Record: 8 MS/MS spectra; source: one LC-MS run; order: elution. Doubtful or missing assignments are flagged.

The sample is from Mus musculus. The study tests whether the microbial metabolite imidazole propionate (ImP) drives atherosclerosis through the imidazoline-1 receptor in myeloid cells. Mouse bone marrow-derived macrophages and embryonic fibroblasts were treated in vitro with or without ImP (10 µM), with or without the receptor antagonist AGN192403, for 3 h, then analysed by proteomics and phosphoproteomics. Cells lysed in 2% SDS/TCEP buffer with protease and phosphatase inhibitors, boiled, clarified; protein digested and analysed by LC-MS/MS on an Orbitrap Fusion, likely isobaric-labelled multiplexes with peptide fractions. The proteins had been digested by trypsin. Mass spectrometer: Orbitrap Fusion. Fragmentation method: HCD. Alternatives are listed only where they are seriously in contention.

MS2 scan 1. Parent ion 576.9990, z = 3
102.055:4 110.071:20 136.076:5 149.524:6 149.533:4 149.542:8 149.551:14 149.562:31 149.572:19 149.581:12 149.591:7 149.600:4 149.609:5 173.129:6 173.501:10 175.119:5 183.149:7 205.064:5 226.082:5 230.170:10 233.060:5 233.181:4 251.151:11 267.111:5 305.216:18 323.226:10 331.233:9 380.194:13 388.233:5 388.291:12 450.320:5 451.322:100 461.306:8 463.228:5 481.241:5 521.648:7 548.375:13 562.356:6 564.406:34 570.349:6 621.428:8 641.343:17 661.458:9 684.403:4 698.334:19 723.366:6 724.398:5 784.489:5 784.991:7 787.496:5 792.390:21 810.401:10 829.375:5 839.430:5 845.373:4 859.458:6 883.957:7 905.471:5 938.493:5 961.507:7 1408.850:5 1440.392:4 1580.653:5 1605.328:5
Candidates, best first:
1) IHETIESINQLK(tmtpro) 99%
Assigned peaks:
y1+	451.322
y2+	564.406
b7-H2O+	792.390
imm. H	110.071
cleaved tag	305.216
b3+	380.194
b2+	251.151
b7+	810.401
b6+	723.366
b4-H2O+	463.228
b4+	481.241
b8-H2O+	905.471
imm. E	102.055

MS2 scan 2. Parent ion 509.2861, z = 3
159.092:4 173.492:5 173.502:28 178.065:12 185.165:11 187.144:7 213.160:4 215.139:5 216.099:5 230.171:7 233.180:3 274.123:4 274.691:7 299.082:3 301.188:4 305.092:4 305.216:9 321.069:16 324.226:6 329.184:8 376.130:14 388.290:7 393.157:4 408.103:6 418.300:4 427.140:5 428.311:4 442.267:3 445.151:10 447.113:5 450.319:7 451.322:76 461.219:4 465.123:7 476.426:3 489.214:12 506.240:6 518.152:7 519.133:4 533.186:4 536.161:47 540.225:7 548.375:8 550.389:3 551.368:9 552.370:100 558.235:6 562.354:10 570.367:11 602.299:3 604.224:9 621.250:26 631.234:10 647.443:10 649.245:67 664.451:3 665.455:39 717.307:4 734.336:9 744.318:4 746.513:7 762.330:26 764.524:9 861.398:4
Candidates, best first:
1) C(cam)C(cam)SGAIIVLTK(tmtpro) 99%
Assigned peaks:
y2+	552.370
y1+	451.322
b6+	649.245
b5+	536.161
y3+	665.455
b7+	762.330
a6+	621.250
b2+	321.069
internal C(cam)SGA	376.130
internal IV-CO	185.165
y3-H2O+	647.443
b6-H2O+	631.234
y8-NH3++	551.368
a7+	734.336
y4+	764.524
cleaved tag	305.216
internal SGAI	329.184
b4+	465.123
y4-H2O+	746.513
internal LT-CO	187.144
b5-H2O+	518.152
y3-H2O++	324.226
b3+	408.103
b4-H2O+	447.113
internal LT	215.139
internal SGA	216.099
b8+	861.398
internal IV	213.160
internal C(cam)SG	305.092
b7-H2O+	744.318

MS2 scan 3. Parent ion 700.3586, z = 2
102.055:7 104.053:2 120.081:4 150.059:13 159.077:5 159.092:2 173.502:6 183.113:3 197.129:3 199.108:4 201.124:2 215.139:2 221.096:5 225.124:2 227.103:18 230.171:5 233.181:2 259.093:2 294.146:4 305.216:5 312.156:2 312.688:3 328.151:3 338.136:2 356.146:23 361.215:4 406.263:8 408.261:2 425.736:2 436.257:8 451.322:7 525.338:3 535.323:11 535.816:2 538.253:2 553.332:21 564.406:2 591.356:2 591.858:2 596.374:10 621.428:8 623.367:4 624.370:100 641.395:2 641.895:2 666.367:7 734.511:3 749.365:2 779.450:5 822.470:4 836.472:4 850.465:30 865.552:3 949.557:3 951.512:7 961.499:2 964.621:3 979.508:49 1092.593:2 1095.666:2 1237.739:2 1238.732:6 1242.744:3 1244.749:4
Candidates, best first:
1) (tmtpro)-TFAPEEISAM 99%
Assigned peaks:
b3+	624.370
b6+	979.508
b5+	850.465
internal PEE	356.146
b2+	553.332
internal PE	227.103
y1+	150.059
b2-H2O+	535.323
a3+	596.374
b1+	406.263
imm. E	102.055
a6+	951.512
y2+	221.096
cleaved tag	305.216
internal SA	159.077
imm. F	120.081
internal PE-CO	199.108
a5+	822.470
internal IS-H2O	183.113
a2+	525.338
internal PEE-H2O	338.136
internal EE	259.093
imm. M	104.053
internal IS	201.124
b6-H2O+	961.499
b7+	1092.593

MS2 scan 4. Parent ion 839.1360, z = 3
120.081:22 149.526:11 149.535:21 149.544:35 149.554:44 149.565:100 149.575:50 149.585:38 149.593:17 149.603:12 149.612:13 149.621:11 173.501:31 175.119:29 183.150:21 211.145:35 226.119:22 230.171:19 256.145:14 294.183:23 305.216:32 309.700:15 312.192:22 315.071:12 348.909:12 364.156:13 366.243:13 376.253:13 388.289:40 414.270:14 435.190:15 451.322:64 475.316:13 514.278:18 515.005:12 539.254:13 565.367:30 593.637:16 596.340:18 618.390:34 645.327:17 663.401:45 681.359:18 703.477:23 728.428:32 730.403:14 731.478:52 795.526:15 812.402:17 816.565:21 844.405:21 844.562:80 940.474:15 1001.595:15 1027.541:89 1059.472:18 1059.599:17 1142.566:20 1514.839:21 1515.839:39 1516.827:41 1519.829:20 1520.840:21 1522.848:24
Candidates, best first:
1) K(tmtpro)QGLLPLTFADPSDYNK(tmtpro) 90%
Assigned peaks:
y6+	1027.541
b5+	844.562
y1+	451.322
b4+	731.478
b3+	618.390
cleaved tag	305.216
y3+	728.428
y2+	565.367
internal PLT-H2O	294.183
a4+	703.477
internal PLT	312.192
imm. F	120.081
a5+	816.565
y7+	1142.566
y6++	514.278
internal PLTFAD	645.327
internal TFAD	435.190
b3++	309.700
b5-NH3++	414.270
b4++	366.243

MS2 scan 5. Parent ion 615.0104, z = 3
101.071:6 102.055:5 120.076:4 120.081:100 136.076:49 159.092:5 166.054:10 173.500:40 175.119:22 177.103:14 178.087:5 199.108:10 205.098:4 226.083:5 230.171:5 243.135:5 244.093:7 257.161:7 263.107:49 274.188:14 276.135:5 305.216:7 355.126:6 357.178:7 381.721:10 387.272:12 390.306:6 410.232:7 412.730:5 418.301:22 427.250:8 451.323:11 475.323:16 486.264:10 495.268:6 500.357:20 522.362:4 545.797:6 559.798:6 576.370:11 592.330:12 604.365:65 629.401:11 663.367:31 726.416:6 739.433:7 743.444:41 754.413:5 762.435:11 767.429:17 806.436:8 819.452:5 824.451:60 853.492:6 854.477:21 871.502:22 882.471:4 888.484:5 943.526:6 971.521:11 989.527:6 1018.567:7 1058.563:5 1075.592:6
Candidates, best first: no peptide assigned

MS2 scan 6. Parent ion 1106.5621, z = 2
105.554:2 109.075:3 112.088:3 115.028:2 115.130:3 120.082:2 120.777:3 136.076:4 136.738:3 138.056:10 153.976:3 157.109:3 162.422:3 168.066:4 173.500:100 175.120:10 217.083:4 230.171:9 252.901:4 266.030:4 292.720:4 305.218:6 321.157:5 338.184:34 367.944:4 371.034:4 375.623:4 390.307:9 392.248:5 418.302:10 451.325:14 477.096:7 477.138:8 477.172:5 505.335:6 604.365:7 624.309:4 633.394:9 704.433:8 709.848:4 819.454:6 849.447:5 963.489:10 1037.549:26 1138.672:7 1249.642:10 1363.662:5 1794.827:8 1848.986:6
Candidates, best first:
1) (tmtpro)-IGENMNPDGMVALLDYR 90%
Assigned peaks:
y2+	338.184
y9+	1037.549
y11+	1249.642
b6+	963.489
b1+	418.302
y1+	175.120
a1+	390.307
y16+	1794.827
b3+	604.365
cleaved tag	305.218
y12+	1363.662
b5+	849.447
y2-NH3+	321.157
imm. Y	136.076
imm. R-NH3	112.088
y1-H2O+	157.109

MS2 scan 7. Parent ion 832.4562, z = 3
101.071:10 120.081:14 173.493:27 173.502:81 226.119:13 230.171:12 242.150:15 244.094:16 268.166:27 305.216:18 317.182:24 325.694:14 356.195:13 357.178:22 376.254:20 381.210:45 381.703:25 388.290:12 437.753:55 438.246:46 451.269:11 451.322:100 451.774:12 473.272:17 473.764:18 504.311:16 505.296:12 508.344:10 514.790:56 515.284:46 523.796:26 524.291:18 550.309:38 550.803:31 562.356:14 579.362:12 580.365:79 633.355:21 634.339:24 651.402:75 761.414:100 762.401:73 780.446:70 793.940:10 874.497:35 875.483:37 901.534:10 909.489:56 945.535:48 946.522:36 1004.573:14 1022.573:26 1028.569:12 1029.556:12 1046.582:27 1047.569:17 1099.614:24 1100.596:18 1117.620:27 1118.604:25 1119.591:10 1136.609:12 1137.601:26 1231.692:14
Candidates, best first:
1) (tmtpro)-AQEQLATALQN(deam)LEEAEK(tmtpro) 55%
2) (tmtpro)-AQEQLATALQ(deam)NLEEAEK(tmtpro) 20%
Positional isomers that this scan does not fully resolve.
Assigned peaks (first sequence):
y1+	451.322
b4+	761.414
y2+	580.365
y3+	651.402
y4+	780.446
y5+	909.489
b6+	945.535
b5+	874.497
b8+	1117.620
b7+	1046.582
y7+	1137.601
y6+	1022.573
b8-H2O+	1099.614
internal LQN(deam)	357.178
b3+	633.355
b1+	376.254
cleaved tag	305.216
b8-NH3+	1100.596
internal QN(deam)	244.094
b2+	504.311
internal QL	242.150
y2-H2O+	562.356
b7-H2O+	1028.569
b7-NH3+	1029.556
y7-H2O+	1119.591
imm. Q	101.071

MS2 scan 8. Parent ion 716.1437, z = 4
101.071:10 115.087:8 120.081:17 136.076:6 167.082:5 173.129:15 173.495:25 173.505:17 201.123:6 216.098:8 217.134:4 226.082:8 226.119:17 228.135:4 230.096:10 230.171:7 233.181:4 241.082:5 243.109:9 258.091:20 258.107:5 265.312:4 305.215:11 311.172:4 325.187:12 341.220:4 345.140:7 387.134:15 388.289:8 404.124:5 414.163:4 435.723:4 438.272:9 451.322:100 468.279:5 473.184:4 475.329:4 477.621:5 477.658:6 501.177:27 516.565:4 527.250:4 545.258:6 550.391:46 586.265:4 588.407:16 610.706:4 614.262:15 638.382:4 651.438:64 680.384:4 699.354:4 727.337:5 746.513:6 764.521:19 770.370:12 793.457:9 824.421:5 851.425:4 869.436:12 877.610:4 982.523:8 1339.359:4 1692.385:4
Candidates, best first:
1) LSQESPQVLLNQFPC(cam)ENLLTVK(tmtpro) 90%
Assigned peaks:
y1+	451.322
y3+	651.438
y2+	550.391
internal PC(cam)EN	501.177
internal PC(cam)	258.091
y4+	764.521
internal PQ	226.119
imm. F	120.081
a2+	173.129
internal PC(cam)E	387.134
internal PC(cam)ENL	614.262
b7+	770.370
internal PQV	325.187
b8+	869.436
cleaved tag	305.215
imm. Q	101.071
internal PC(cam)-CO	230.096
internal NQ	243.109
internal PQVL	438.272
internal SQ	216.098
b9+	982.523
internal SQE	345.140
b2+	201.123
y4-H2O+	746.513
b5+	545.258
internal C(cam)EN	404.124
internal QE	258.107
internal QVL	341.220
y5+	877.610
internal QV	228.135
b3-H2O+	311.172
b8-H2O+	851.425
y9-H2O++	680.384
b5-H2O+	527.250